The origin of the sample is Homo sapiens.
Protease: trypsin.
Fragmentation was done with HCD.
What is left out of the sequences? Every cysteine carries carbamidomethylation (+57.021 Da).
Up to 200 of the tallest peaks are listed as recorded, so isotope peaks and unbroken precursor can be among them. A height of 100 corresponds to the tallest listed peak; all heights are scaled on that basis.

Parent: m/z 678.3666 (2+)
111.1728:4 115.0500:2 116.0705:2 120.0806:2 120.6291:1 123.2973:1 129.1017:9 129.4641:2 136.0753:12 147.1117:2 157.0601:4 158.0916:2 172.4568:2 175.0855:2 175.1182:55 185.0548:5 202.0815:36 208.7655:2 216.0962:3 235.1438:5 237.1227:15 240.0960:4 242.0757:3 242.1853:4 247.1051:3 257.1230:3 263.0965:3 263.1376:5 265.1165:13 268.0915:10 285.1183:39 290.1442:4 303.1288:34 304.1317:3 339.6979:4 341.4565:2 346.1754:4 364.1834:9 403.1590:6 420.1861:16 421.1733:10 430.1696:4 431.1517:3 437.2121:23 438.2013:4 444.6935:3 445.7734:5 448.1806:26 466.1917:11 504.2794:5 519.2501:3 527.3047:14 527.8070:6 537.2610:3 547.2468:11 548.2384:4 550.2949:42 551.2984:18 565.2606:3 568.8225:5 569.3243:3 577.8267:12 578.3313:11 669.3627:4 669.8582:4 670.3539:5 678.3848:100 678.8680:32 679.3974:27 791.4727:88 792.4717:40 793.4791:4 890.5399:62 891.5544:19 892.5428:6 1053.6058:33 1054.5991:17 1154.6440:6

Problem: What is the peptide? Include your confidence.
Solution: SNTYVIKLFDR (0.99)

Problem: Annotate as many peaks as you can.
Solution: 175.1182 y1; 290.1442 y2; 437.2121 y3; 550.2949 y4; 339.6979 y5(2+); 791.4727 y6; 890.5399 y7; 445.7734 y7(2+); 1053.6058 y8; 527.3047 y8(2+); 1154.6440 y9; 577.8267 y9(2+); 202.0815 b2; 303.1288 b3; 466.1917 b4; 565.2606 b5; 158.0916 y1-NH3; 420.1861 y3-NH3; 568.8225 y9-H2O(2+); 185.0548 b2-NH3; 285.1183 b3-H2O; 448.1806 b4-H2O; 547.2468 b5-H2O; 537.2610 a5; 669.3627 prec-H2O(2+); 216.0962 internal NT; 235.1438 internal YV-CO; 237.1227 internal TY-CO; 242.1853 internal IK; 247.1051 internal TY-H2O; 263.1376 internal YV; 265.1165 internal TY; 346.1754 internal TYV-H2O; 364.1834 internal TYV; 504.2794 internal KLFD; 120.0806 immonium F; 136.0753 immonium Y; 304.1317 b3+i; 527.8070 y8(2+)+i; 551.2984 y4+i; 569.3243 y9-H2O(2+)+i; 578.3313 y9(2+)+i; 669.8582 prec-H2O(2+)+i; 670.3539 prec-H2O(2+)+2i; 792.4717 y6+i; 793.4791 y6+2i

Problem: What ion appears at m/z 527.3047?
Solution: Peak m/z 527.3047 -> y8(2+): the last 8 residues (YVIKLFDR), charge 2+.